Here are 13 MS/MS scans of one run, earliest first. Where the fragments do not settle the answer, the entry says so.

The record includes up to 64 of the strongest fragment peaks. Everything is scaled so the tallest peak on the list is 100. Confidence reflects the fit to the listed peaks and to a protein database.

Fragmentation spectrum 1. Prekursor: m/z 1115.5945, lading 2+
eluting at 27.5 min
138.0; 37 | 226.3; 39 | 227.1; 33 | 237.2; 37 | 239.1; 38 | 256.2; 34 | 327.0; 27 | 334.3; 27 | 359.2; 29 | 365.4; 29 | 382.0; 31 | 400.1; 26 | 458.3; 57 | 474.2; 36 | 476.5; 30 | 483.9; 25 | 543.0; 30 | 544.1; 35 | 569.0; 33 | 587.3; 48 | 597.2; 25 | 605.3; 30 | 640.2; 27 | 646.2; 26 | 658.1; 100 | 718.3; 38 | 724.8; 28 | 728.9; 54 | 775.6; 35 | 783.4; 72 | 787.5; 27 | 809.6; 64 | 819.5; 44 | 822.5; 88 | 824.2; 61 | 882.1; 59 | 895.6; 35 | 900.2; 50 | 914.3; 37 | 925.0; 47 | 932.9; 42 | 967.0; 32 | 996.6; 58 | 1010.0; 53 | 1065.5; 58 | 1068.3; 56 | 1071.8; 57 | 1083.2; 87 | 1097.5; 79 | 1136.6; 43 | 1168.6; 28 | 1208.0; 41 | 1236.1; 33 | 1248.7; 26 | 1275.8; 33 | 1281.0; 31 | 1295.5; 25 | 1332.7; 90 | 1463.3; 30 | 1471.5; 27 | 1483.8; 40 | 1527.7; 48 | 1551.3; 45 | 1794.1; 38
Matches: no peptide assigned

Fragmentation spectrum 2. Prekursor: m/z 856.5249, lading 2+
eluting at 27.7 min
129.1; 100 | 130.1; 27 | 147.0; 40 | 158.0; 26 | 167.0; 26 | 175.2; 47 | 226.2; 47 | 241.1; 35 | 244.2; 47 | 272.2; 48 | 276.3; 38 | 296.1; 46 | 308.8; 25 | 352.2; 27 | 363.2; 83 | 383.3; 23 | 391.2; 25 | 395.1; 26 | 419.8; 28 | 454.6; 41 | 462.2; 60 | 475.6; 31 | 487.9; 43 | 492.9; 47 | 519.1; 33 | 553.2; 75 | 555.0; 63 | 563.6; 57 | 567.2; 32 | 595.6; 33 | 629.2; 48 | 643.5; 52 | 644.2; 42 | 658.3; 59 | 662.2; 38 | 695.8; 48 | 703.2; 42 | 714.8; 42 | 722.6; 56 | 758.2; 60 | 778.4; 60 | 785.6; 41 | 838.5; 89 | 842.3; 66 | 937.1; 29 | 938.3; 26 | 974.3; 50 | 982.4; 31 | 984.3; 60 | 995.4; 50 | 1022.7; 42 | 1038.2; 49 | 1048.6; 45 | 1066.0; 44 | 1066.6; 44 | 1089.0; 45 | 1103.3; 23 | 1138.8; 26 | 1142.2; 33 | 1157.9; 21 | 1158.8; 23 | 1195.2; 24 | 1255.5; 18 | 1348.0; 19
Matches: not identified

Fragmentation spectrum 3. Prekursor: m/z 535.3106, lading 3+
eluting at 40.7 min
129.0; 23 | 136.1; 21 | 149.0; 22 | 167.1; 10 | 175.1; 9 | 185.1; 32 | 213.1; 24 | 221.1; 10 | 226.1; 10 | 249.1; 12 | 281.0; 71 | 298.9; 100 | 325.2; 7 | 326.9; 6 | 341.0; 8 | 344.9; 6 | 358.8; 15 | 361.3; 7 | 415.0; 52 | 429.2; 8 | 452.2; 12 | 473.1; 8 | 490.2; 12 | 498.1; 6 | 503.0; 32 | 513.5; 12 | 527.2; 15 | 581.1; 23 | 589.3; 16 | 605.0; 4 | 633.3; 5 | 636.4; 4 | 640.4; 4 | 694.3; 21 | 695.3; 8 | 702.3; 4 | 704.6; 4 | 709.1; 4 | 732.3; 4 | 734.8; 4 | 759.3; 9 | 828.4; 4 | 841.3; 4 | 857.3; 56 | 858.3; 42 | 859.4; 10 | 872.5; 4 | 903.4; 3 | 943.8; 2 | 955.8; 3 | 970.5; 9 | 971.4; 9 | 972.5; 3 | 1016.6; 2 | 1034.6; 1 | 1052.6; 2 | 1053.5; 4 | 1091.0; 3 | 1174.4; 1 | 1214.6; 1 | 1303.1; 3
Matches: no reliable match

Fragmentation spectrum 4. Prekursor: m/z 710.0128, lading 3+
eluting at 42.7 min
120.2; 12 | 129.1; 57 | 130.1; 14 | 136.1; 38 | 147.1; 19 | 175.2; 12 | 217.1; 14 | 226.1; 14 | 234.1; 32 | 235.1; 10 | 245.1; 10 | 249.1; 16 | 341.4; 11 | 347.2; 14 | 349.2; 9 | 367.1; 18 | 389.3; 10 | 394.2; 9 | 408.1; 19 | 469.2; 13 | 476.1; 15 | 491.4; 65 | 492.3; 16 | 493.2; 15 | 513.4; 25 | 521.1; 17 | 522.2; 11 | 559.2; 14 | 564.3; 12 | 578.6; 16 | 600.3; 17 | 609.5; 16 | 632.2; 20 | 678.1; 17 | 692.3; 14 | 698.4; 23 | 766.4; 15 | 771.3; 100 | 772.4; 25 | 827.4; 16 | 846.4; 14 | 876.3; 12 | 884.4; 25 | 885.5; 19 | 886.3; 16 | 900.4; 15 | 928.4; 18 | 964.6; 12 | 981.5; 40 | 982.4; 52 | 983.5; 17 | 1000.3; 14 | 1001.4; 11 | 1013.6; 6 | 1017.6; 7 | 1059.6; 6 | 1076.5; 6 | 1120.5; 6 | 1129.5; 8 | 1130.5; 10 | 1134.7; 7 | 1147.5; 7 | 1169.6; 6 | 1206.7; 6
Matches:
* TQHPGSASFSFPGEGQPLQR (confidence 0.99)
Precursor error: +1.5 ppm
Organism: Xenopus laevis
Stretches of unproven order: T1-H3, P4-G5, S6-S8, F9-S10, G15-Q16, P17-Q19
Peaks accounted for:
y1 175.2
y4 513.4
y6 698.4
y7 827.4
y8 884.4
y9 981.5
y9^2+ 491.4
b3 367.1
b5 521.1
b8 766.4
b10 1000.3
b11 1147.5
b3-H2O 349.2
b10-H2O 982.4
b11-H2O 1129.5
b11-NH3 1130.5
Imm-F 120.2
b10-H2O isotope 983.5
b10 isotope 1001.4

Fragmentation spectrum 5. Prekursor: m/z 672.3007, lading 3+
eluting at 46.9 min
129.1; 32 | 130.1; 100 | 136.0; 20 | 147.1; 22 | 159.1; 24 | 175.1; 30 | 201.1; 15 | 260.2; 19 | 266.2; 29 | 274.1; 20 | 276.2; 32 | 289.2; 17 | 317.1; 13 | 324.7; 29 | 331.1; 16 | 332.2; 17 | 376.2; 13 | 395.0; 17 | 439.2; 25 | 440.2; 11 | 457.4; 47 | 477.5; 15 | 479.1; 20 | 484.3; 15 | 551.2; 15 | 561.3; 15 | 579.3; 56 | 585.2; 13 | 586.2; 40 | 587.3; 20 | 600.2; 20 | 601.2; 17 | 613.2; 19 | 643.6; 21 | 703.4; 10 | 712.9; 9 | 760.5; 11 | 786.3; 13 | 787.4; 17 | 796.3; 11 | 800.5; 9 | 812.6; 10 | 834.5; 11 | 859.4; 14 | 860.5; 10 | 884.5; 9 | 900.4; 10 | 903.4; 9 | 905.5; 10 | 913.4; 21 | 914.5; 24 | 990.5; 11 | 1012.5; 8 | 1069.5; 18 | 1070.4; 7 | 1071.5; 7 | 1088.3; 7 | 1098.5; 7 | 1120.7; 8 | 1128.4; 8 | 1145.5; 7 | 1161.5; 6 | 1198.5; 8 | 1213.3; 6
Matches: unidentified

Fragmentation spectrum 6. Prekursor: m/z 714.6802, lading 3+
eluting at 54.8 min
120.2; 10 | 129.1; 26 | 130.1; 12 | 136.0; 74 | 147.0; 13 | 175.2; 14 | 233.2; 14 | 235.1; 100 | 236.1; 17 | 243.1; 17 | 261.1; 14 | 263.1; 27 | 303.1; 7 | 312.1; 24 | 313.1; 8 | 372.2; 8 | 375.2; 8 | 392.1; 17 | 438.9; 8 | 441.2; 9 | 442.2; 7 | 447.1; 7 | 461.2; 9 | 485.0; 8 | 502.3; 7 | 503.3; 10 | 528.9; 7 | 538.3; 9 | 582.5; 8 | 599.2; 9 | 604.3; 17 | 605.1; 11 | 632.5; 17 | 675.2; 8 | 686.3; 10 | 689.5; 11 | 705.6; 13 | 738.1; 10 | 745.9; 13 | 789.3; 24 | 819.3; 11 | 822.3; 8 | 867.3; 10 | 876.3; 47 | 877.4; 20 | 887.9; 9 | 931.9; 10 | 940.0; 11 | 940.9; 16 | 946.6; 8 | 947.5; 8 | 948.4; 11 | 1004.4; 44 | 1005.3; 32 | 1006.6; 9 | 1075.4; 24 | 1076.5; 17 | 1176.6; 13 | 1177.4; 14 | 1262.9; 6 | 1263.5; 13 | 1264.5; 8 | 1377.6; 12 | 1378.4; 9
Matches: unassigned

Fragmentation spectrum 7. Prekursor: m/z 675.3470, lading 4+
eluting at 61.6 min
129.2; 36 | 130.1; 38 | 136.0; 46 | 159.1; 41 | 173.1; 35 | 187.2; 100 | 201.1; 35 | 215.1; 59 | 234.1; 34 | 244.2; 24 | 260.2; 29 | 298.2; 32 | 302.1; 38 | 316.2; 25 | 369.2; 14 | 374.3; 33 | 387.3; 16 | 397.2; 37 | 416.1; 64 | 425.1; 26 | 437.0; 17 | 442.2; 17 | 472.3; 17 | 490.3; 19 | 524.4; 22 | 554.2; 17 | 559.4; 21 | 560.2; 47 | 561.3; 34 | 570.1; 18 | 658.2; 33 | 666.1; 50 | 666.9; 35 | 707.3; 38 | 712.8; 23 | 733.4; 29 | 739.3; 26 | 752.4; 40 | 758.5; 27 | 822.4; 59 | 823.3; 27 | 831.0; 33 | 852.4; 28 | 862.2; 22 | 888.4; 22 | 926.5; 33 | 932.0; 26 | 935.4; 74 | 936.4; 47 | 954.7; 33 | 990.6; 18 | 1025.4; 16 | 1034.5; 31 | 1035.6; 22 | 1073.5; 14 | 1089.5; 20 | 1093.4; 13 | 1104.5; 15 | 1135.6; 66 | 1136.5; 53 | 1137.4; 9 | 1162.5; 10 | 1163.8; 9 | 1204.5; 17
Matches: unknown

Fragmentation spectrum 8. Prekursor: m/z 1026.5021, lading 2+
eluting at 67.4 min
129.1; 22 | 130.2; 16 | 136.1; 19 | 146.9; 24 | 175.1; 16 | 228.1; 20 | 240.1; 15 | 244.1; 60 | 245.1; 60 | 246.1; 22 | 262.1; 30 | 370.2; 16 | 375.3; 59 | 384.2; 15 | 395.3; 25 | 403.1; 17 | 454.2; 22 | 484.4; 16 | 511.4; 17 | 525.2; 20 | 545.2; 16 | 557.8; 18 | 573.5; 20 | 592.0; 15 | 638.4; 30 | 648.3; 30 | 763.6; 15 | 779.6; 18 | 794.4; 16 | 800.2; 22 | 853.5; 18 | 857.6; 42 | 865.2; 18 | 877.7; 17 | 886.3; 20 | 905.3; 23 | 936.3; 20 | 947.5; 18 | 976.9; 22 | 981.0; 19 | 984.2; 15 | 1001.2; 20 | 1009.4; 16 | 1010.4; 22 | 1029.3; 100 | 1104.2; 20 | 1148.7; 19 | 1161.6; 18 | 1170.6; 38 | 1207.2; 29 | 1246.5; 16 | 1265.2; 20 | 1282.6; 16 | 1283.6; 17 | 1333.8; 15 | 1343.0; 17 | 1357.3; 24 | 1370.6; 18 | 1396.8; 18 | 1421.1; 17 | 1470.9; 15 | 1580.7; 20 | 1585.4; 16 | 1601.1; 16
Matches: no reliable match

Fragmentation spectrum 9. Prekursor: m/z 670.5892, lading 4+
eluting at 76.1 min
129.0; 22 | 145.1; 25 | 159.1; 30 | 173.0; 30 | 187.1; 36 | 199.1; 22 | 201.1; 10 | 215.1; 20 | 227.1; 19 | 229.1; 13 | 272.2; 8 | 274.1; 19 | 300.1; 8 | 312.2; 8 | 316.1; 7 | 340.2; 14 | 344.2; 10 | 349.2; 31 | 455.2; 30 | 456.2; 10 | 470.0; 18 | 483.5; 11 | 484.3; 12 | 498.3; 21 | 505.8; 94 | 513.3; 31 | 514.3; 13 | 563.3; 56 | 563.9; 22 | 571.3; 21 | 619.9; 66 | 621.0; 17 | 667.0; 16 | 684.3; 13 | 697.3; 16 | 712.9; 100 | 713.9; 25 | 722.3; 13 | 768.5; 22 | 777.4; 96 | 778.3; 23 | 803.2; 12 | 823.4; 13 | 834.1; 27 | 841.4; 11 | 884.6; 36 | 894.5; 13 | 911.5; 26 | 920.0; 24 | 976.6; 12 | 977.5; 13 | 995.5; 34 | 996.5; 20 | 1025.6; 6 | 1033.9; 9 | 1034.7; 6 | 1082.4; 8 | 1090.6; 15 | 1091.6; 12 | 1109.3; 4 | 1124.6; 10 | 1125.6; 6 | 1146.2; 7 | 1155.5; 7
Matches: unidentified

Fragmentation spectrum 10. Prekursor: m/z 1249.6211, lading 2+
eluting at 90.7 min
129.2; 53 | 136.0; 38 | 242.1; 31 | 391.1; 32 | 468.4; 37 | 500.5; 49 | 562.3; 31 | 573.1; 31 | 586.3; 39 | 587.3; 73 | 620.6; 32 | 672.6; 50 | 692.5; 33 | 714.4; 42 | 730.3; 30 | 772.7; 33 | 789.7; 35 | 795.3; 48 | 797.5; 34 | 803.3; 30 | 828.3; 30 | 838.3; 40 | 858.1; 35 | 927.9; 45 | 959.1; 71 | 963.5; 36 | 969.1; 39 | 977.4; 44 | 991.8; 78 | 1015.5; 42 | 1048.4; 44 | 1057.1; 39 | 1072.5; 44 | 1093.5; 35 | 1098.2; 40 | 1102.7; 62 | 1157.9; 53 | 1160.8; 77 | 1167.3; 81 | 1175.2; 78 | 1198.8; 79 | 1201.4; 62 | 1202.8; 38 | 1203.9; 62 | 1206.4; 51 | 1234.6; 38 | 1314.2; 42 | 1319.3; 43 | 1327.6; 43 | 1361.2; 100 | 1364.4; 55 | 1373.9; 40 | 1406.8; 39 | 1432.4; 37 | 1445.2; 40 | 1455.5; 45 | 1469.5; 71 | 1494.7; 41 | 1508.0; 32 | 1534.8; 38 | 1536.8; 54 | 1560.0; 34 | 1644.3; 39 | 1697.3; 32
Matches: no reliable match

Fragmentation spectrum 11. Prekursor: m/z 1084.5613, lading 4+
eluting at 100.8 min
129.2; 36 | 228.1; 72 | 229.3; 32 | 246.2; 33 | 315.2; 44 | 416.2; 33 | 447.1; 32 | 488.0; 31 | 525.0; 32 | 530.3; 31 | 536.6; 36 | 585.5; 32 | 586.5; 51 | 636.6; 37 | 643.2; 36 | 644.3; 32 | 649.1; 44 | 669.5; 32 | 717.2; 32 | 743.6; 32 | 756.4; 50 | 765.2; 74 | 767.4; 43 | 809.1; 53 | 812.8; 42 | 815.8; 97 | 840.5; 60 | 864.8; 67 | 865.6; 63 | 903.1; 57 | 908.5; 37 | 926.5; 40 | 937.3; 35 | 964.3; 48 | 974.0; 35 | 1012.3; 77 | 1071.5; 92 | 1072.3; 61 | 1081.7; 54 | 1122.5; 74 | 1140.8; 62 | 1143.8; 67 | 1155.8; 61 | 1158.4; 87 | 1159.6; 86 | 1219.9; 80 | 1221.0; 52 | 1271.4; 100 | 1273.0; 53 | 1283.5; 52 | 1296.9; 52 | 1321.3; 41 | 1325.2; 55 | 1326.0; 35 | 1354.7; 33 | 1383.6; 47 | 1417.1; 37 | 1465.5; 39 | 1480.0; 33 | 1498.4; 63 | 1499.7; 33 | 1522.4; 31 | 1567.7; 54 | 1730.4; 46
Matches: not identified

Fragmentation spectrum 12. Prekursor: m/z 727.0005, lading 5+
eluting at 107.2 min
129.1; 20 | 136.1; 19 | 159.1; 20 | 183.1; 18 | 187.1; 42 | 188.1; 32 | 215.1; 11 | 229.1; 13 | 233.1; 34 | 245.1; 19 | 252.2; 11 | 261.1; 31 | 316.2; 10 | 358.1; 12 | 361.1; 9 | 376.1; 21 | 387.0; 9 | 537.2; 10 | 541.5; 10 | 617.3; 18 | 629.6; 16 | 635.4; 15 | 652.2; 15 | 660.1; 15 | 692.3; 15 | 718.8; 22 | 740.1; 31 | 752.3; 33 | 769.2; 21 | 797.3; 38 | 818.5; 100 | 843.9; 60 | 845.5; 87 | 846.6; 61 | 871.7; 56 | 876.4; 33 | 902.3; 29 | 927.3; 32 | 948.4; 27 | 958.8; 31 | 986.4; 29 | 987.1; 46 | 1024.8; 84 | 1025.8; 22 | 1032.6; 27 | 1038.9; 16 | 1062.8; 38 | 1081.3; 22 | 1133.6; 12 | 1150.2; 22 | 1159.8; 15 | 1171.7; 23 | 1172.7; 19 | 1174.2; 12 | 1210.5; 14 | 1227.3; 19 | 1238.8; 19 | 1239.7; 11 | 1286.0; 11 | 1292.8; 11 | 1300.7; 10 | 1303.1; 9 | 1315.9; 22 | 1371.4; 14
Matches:
* MEDALDNYVIRGVTHNIPLLREIITHPLFIK (confidence 0.98)
Precursor error: -2.6 ppm
Organism: Xenopus laevis
Stretches of unproven order: M1-E2, A4-L5, Y8-G12, V13-H15, R21-E22, I23-H26, P27-K31
Peaks accounted for:
y5 617.3
y9^2+ 541.5
y13^2+ 797.3
y14^2+ 845.5
y15^2+ 902.3
y16^2+ 958.8
y19^3+ 752.3
y24^3+ 948.4
y25^3+ 986.4
y26^3+ 1024.8
b2 261.1
b3 376.1
b20^2+ 1133.6
y1-H2O 129.1
b3-H2O 358.1
a2 233.1
Imm-Y 136.1

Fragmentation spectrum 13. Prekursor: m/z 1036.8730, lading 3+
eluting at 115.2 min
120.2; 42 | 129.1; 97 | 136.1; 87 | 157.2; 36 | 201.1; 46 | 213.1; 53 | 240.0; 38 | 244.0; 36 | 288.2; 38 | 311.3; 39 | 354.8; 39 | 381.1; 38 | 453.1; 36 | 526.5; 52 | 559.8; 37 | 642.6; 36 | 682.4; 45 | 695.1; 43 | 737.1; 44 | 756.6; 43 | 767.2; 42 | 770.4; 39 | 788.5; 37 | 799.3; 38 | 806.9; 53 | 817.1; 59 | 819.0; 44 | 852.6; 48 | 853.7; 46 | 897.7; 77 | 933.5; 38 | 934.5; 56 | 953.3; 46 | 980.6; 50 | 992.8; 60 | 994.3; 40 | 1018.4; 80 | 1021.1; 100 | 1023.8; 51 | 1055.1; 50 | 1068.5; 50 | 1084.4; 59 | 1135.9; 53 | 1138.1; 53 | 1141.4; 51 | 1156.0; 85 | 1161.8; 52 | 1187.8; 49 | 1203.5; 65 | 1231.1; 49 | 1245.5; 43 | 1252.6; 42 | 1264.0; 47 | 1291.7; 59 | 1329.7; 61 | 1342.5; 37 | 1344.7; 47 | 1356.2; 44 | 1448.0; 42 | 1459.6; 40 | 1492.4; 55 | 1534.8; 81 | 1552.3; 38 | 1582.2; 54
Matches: unknown

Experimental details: The sample was obtained from Xenopus laevis. Sample details: material: egg extract; extract: biotinylated H3.3 N-terminal tail peptide pull-down, streptavidin beads. enzyme=trypsin. Spectra were acquired by HCD fragmentation; the instrument was Orbitrap Fusion. Expect fragment mass errors of up to 0.5 m/z.